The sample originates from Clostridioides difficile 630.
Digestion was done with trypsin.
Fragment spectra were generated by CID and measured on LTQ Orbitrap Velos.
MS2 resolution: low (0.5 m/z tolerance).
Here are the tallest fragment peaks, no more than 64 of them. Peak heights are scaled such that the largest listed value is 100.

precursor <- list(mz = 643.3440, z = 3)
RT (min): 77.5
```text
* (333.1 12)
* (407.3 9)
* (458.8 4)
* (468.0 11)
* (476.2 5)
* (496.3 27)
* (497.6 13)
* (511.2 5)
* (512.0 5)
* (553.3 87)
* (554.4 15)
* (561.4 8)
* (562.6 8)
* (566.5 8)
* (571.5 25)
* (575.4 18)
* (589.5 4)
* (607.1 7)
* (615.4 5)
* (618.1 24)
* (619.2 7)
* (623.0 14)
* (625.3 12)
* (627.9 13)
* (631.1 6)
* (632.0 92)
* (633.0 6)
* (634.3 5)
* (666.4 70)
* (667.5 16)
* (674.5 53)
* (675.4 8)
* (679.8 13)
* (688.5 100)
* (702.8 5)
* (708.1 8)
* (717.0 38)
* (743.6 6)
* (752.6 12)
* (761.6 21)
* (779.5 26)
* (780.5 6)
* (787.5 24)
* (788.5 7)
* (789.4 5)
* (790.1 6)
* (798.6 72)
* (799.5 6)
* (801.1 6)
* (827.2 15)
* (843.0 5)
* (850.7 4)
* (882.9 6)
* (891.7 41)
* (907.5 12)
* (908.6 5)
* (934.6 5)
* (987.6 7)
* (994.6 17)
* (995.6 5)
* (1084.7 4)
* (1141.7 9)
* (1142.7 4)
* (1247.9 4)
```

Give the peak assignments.
- 688.5: b12 2+
- 632.0: b11 2+
- 553.3: y5
- 798.6: b14 2+
- 666.4: y6
- 674.5: b6
- 891.7: b16 2+
- 717.0: b13 2+
- 496.3: y4
- 779.5: y7
- 571.5: y10 2+
- 787.5: b7
- 761.6: y14 2+
- 575.4: b10 2+
- 994.6: y9
- 667.5: y6 isotope
- 827.2: b15 2+
- 554.4: y5 isotope
- 623.0: b11-H2O 2+
- 627.9: y11 2+
- 497.6: y9 2+
- 907.5: y8
- 333.1: y3
- 752.6: y14-H2O 2+
- 468.0: b8 2+
- 407.3: b3
- 1141.7: y10
- 561.4: b5
- 788.5: b7 isotope
- 780.5: y7 isotope
- 843.0: y15 2+
- 934.6: b8
- 995.6: y9 isotope
- 908.6: y8 isotope
- 458.8: b8-H2O 2+
- 1142.7: y10 isotope

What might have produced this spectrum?
DKYPGLIFSQILGYGEK (99%)

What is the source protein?
(R)-2-hydroxy-4-methylpentanoate CoA-transferase (hadA, Q5U921), residues 115 to 131.

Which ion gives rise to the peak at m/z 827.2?
The peak at m/z 827.2 is the ion b15 2+, which here means the first 15 residues (DKYPGLIFSQILGYG), charge 2+.

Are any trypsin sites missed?
Yes, 1: after K2.